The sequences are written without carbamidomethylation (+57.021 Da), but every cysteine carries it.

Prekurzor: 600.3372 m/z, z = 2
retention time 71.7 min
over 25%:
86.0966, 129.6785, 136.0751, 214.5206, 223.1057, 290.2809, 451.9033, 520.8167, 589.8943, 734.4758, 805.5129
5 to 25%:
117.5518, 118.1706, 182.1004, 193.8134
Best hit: GSSYATLFLLK (possible, 60%); alternatively something unlisted (possible, 40%)
Observed mass: 1198.660 Da
Peak assignments: 86.10 immonium L/I, 136.08 immonium Y, 734.48 y6, 805.51 y7

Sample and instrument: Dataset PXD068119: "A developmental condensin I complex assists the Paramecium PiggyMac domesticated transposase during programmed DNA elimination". Sampled organism(s): Paramecium tetraurelia. Protease used: trypsin. The mass spectrometer used for acquisition was timsTOF Pro 2.